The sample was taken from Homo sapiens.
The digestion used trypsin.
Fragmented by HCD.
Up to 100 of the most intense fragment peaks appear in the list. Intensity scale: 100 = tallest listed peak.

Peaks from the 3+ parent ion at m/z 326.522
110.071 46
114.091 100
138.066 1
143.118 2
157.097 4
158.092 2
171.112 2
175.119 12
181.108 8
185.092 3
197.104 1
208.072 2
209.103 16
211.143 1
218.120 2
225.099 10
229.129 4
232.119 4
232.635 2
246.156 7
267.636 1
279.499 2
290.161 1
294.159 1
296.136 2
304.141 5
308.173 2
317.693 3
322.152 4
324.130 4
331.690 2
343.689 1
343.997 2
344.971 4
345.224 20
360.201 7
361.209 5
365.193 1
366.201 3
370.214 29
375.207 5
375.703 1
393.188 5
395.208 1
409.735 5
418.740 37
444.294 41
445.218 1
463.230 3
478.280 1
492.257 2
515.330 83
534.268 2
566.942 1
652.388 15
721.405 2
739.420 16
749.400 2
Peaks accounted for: 175.12 is y(1) +R, 246.16 is y(2) +A, 345.22 is y(3) +V, 444.29 is y(4) +V, 515.33 is y(5) +A, 652.39 is y(6) +H, 739.42 is y(7) +S, 370.21 is y(7)²⁺, 418.74 is y(8)²⁺ +P, 279.50 is y(8)³⁺, 463.23 is b(4), 232.12 is b(4)²⁺, 534.27 is b(5) +A, 267.64 is b(5)²⁺, 158.09 is y(1)-NH3, 229.13 is y(2)-NH3, 721.41 is y(7)-H2O, 361.21 is y(7)-H2O²⁺, 409.74 is y(8)-H2O²⁺, 445.22 is b(4)-H2O, 114.09 is a(1), 211.14 is a(2), 143.12 is int(AV-CO), 157.10 is int(PS-CO), 171.11 is int(AV), 181.11 is int(HA-CO), 185.09 is int(PS), 197.10 is int(SH-CO), 209.10 is int(HA), 225.10 is int(SH), 296.14 is int(SHA), 304.14 is int(PSH-H2O), 308.17 is int(HAV), 322.15 is int(PSH), 393.19 is int(PSHA), 492.26 is int(PSHAV), 110.07 is immonium H
Proposed sequence: [Acetyl]-VPSHAVVAR
Confidence: confident, 99%
Theoretical neutral mass: 976.5454 Da; Bonds covered: 8 of 8; Order not shown by the fragments: none